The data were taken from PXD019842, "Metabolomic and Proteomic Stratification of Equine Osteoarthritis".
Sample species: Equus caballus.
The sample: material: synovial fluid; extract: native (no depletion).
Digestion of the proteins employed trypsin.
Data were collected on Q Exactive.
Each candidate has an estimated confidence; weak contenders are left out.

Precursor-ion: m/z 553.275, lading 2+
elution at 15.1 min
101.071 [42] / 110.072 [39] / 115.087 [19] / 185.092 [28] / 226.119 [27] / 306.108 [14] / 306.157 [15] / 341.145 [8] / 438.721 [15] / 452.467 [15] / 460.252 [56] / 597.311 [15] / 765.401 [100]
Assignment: DPQPAHPSTR
Probability: 0.90
Chemical formula: C46H72N16O16; Theoretical neutral mass: 1104.5312 Da; Explained intensity: 88%; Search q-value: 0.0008; Source protein: Myocilin (MYOC, F6QKR7); Position in protein: 259-268; Stretches of unproven order: D1-Q3, P4-A5, P7-R10
Matched peaks:
101.071 [42] "Q immonium" / 110.072 [39] "H immonium" / 115.087 [19] "none" / 185.092 [28] "a2+" / 226.119 [27] "internal-PQ" / 306.108 [14] "none" / 306.157 [15] "internal-PAH" / 341.145 [8] "b3+" / 438.721 [15] "y8-NH3++" / 452.467 [15] "none" / 460.252 [56] "y4+" / 597.311 [15] "y5+" / 765.401 [100] "y7+"